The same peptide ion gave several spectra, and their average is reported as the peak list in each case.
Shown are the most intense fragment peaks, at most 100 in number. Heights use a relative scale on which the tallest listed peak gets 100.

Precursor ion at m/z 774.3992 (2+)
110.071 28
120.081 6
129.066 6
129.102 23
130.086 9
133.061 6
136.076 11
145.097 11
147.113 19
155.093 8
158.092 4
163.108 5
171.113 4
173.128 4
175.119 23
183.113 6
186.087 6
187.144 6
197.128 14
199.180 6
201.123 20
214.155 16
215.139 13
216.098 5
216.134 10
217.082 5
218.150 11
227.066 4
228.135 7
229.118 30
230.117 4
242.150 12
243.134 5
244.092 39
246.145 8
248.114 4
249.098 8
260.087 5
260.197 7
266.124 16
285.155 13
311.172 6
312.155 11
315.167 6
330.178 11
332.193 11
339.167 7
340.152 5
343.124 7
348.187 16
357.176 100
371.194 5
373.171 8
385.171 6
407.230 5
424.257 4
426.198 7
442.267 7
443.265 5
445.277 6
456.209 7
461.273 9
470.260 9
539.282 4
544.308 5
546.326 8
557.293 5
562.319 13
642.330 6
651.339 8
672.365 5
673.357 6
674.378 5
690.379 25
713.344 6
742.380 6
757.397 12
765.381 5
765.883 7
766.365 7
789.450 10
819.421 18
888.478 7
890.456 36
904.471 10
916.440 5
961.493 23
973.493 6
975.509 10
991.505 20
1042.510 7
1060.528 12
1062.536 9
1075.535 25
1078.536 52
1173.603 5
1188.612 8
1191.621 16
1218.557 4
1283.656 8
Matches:
  IDQLSSDVQTLN[Oxidation]AK 99%
Chemical formula: C64H110N18O26 | Theoretical neutral mass: 1546.7839 Da | Cleavages seen: 12 of 13 | From protein: Major outer membrane lipoprotein Lpp (lpp, P69776) | Stretches of unproven order: I1-D2
Peaks accounted for: 147.11 -> y1 +K, 218.15 -> y2 +A, 348.19 -> y3 +N[Oxidation], 461.27 -> y4 +L, 562.32 -> y5 +T, 690.38 -> y6 +Q, 789.45 -> y7 +V, 904.47 -> y8 +D, 991.51 -> y9 +S, 1078.54 -> y10 +S, 1191.62 -> y11 +L, 229.12 -> b2 +ID, 357.18 -> b3 +Q, 470.26 -> b4 +L, 557.29 -> b5 +S, 129.10 -> y1-H2O, 130.09 -> y1-NH3, 330.18 -> y3-H2O, 443.27 -> y4-H2O, 544.31 -> y5-H2O, 672.37 -> y6-H2O, 673.36 -> y6-NH3, 973.49 -> y9-H2O, 1060.53 -> y10-H2O, 1173.60 -> y11-H2O, 651.34 -> y12-H2O^2+, 339.17 -> b3-H2O, 340.15 -> b3-NH3, 539.28 -> b5-H2O, 201.12 -> a2, 442.27 -> a4, 765.88 -> prec-NH3^2+, 315.17 -> LN[Oxidation]A internal, 230.12 -> b2 13C

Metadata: Organism(s): Escherichia coli. Fragmented by HCD.